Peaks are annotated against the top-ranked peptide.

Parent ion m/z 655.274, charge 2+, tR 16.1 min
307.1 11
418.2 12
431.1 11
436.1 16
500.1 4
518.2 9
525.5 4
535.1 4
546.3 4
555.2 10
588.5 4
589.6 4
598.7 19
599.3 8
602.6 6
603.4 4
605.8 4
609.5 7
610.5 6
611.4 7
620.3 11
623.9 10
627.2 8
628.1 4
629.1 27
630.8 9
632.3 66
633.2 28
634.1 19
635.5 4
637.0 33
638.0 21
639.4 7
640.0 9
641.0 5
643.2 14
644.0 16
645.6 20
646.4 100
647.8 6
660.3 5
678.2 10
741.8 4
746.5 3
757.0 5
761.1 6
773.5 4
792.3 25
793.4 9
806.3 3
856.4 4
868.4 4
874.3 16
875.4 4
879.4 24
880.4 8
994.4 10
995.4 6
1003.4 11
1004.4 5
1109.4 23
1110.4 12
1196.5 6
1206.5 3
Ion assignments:
307.1  y2
436.1  y3
535.1  y4
632.3  y5
792.3  y6
879.4  y7
994.4  y8
1109.4  y9
555.2  y9^2+
1196.5  y10
598.7  y10^2+
431.1  b4
518.2  b5
678.2  b6
874.3  b8
1003.4  b9
418.2  y3-H2O
500.1  b5-H2O
660.3  b6-H2O
856.4  b8-H2O
646.4  precursor-H2O^2+
633.2  y5 isotope
793.4  y6 isotope
875.4  b8 isotope
880.4  y7 isotope
995.4  y8 isotope
1004.4  b9 isotope
1110.4  y9 isotope
First choice: LSDDSC[+57.0215]PVEC[+57.0215]K
Match probability: 99%
Alternative assignments: n/a
Mods: carbamidomethylation on C6 and carbamidomethylation on C10 | Theoretical neutral mass: 1308.5326 Da | Intensity explained: 60% | Bond coverage: 9 of 10 | Measured neutral mass: 1308.533 Da | Residues the ladder does not order: C10-K11

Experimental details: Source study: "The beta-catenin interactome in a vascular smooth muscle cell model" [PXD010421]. organism=Rattus norvegicus. Peptides were produced with trypsin as the protease. The instrument in this experiment was LTQ Orbitrap Elite; ions were fragmented by CID. Fragment masses are of low resolution, good to about 0.5 m/z.